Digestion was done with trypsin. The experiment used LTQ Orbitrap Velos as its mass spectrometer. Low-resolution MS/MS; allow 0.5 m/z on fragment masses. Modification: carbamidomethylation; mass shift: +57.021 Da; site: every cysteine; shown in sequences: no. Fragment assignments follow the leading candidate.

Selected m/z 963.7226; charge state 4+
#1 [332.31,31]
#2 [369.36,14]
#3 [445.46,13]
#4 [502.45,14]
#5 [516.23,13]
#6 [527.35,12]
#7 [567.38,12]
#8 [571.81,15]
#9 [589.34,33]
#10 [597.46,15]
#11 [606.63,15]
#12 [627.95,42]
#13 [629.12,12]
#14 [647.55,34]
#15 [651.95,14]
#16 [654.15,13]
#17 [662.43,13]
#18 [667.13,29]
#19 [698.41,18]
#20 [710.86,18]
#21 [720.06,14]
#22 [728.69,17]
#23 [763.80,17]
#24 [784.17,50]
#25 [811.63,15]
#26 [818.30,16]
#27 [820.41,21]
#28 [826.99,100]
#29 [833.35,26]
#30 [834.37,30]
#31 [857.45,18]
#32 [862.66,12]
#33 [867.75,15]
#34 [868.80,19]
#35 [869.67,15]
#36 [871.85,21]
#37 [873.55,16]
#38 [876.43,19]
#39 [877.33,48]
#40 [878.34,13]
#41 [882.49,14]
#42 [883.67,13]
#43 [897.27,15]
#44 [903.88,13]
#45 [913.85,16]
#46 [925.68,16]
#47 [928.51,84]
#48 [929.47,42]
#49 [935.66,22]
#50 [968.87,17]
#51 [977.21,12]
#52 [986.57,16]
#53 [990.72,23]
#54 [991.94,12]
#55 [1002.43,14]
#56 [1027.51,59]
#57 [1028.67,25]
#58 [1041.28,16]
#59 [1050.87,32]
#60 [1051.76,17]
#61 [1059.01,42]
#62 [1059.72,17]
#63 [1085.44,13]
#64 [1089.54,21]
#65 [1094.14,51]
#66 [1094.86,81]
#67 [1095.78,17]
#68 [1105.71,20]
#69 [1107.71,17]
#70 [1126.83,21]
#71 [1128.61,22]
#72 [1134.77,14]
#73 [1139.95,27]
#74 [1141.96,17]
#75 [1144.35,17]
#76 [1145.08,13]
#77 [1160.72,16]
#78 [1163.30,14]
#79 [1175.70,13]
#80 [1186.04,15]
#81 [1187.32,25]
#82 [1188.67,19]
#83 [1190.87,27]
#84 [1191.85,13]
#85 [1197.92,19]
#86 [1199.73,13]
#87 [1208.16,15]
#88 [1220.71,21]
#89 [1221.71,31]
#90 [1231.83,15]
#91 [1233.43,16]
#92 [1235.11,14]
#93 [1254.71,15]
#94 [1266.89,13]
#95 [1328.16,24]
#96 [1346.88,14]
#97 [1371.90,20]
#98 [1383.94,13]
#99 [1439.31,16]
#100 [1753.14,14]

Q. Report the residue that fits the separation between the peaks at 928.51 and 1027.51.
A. The step is 99.00; valine (V) has residue mass 99.07 and matches it.

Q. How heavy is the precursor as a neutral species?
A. Evaluating 4 × (m/z − 1.00728) gives 3850.861 Da.

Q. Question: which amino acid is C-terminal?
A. Lysine, symbol K.

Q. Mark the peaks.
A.
* 332.31 = y3 +GQK
* 445.46 = y4 +I
* 928.51 = y10
* 1027.51 = y11 +V
* 1190.87 = y12 +Y
* 728.69 = y14 2+ +QH
* 1753.14 = y17 +PEA
* 877.33 = y17 2+
* 1059.01 = y20 2+ +SEF
* 1094.14 = y21 2+ +A
* 1002.43 = b8
* 1254.71 = b10 +HD
* 627.95 = b10 2+
* 720.06 = b12 2+ +IA
* 784.17 = b13 2+ +Q
* 977.21 = b17 2+
* 1050.87 = b18 2+ +F
* 929.47 = y10 iso1
* 1028.67 = y11 iso1
* 1191.85 = y12 iso1

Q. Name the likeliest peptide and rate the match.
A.
#1 FFSDKETFHDIAQVASEFPEAQHYVGGNAALIGQK 0.99

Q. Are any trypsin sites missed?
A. 1, namely after K5.

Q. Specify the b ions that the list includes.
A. b8, b10, b12, b13, b17 and b18.